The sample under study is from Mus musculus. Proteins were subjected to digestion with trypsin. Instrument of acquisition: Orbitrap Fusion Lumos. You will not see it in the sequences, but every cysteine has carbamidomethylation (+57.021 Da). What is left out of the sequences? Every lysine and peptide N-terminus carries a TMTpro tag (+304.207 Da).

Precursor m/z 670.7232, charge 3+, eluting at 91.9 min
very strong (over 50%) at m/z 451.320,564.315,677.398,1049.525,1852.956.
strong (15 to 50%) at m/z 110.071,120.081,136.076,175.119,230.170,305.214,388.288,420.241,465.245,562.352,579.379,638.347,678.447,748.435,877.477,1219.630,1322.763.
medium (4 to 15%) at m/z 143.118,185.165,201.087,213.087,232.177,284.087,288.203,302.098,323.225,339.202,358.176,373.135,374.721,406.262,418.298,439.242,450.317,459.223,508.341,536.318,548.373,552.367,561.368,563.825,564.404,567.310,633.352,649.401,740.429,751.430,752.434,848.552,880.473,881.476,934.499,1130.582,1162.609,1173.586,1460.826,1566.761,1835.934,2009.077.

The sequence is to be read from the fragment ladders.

The 3+ precursor ion, m/z 670.7232, has neutral mass 2009.148 Da.

y ions, from the C-terminus, starting at water plus a proton (19.018):
y1 451.320: +432.302 = K(+304.21)
y2 579.379: +128.059 = Q
y3 678.447: +99.068 = V
y5 848.552: +170.105 = tentatively A + V, or G + L/I, order unknown
Taking the last y ion from MH+ leaves 1161.60 = a stretch that the mass alone does not identify

b series | from N-terminus | start H+ (1.007):
b1 465.245: +464.238 = C(+57.02) with the terminal +304.21
b2 564.315: +99.070 = V
b3 677.398: +113.083 = L/I
b4 748.435: +71.037 = A
b5 877.477: +129.042 = E
b6 934.499: +57.022 = G
b7 1049.525: +115.026 = D
b8 1162.609: +113.084 = L/I
b9 1219.630: +57.021 = G

Between the cleavages of b 1219.630 and y 678.447, by the precursor mass: 113.09 = L/I

Peptide matched to the spectrum: CVIAEGDLGIVQK, computed mass 2009.148 Da. Caveat: nothing in these steps tells L from I.

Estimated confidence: very high
Ions assigned:
mz,ion
451.320,y(1)+
579.379,y(2)+
678.447,y(3)+
848.552,y(5)+
465.245,b(1)+
564.315,b(2)+
677.398,b(3)+
748.435,b(4)+
877.477,b(5)+
934.499,b(6)+
1049.525,b(7)+
1162.609,b(8)+
1219.630,b(9)+
561.368,y(2)-H2O+
562.352,y(2)-NH3+
536.318,a(2)+
649.401,a(3)+
201.087,AE internal
284.087,EGD-H2O internal
302.098,EGD internal
373.135,AEGD internal
305.214,cleaved tag